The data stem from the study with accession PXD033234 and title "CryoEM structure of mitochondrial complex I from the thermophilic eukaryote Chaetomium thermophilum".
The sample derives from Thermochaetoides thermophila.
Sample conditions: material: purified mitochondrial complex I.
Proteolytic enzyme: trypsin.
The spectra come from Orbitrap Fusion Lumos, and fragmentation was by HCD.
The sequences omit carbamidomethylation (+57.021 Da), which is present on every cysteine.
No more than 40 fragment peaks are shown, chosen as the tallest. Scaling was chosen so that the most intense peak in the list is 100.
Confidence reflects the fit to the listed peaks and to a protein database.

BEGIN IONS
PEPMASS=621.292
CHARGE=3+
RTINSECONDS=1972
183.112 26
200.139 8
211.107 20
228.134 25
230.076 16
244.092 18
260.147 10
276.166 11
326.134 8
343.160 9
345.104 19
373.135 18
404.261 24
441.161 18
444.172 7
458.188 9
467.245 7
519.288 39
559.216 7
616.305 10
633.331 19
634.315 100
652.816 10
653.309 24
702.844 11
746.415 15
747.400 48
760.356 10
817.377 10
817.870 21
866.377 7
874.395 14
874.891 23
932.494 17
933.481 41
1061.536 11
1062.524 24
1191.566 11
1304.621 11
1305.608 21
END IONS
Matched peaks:
- 634.315: y_5
- 747.400: y_6
- 933.481: y_7
- 519.288: y_4
- 228.134: b_2
- 404.261: y_3
- 1062.524: y_8
- 653.309: y_10^2
- 874.891: y_14^2
- 1305.608: y_10
- 817.870: y_13^2
- 211.107: b_2-17
- 345.104: int NDD
- 373.135: int NEE
- 441.161: b_4-17
- 244.092: int NE
- 230.076: int ND
- 702.844: y_11^2
- 1191.566: y_9
- 276.166: y_2
- 760.356: y_12^2
- 260.147: y_4^2
- 616.305: y_5-18
- 458.188: b_4
- 343.160: b_3
- 200.139: a_2
- 326.134: b_3-17
- 444.172: int NDDV
- 866.377: y_14-17^2
- 559.216: int NEEW
- 467.245: y_7^2
Peptide matches:
* LNDDVNEEWIN[+0.9840]DKTR - 0.98
PTMs: deamidation on N11
Molecular formula: C78H120N22O31
Explained intensity: 82%
Protein's organism: Chaetomium thermophilum
Precursor neutral mass: 1860.854 Da